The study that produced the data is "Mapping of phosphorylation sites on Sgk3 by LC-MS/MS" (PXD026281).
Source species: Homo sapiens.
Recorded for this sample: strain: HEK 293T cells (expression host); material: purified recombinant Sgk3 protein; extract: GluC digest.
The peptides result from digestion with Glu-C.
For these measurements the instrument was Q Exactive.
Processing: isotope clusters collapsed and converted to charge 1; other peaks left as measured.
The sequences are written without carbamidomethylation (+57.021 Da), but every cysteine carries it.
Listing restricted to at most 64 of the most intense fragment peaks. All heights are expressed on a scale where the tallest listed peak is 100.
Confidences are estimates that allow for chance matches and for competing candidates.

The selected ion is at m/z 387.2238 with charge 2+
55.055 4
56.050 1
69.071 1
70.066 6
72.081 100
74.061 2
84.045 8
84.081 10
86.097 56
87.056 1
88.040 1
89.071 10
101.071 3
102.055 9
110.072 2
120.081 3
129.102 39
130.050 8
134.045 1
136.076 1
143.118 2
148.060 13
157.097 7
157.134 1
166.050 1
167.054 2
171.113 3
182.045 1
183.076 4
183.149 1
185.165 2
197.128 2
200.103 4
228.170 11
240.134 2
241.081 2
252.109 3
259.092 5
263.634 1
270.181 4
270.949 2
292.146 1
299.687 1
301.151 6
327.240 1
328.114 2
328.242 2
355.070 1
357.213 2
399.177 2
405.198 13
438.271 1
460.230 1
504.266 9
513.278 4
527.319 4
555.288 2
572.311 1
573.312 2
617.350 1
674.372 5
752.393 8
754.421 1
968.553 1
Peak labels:
- y(1) +E, 148.060
- y(3) +KE, 405.198
- y(4) +V, 504.266
- y(5) +I, 617.350
- y(6) +G, 674.372
- b(2) +VG, 157.097
- b(3) +I, 270.181
- y(1)-H2O, 130.050
- y(2)-H2O, 259.092
- a(2), 129.102
- internal-GI-CO, 143.118
- internal-GI, 171.113
- internal-VK, 228.170
- internal-VKE, 357.213
- Imm-V, 72.081
- Imm-E-H2O, 84.045
- Imm-K-NH3, 84.081
- Imm-L/I, 86.097
- Imm-E, 102.055
ID: VGIVKEE (prob. 40%); VGLVKEE (prob. 40%); VGLSIGVE (prob. 10%)
Precursor neutral mass: 772.433 Da